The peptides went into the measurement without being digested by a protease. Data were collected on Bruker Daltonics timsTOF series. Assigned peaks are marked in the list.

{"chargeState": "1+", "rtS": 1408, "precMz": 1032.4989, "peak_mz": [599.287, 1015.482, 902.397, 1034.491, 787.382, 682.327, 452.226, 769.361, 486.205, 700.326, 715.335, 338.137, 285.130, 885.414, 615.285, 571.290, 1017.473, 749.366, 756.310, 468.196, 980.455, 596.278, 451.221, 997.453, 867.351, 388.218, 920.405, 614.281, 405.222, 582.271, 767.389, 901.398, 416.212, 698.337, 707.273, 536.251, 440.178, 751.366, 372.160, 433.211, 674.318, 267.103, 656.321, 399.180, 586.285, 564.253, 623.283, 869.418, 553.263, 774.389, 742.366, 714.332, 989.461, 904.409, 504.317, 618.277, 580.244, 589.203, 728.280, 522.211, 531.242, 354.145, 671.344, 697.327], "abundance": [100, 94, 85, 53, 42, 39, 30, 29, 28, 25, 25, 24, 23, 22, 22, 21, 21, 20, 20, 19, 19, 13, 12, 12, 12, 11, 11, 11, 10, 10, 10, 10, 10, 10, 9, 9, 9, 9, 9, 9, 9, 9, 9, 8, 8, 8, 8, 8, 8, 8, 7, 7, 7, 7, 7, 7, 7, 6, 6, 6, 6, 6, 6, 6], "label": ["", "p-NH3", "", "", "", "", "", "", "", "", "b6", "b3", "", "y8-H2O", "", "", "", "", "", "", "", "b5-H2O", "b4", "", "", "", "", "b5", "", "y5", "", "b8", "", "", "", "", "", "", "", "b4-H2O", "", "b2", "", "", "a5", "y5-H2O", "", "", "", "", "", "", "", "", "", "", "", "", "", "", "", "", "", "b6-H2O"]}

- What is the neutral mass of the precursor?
  M = (m/z − 1.00728) × 1 = 1031.492 Da.

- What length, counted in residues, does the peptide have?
  Peptide length = 9 residues.

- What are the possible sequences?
  EHAIYTADL - 0.99

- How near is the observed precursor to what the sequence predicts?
  Calculation gives m/z 1032.4997, hence an error of -0.7 ppm.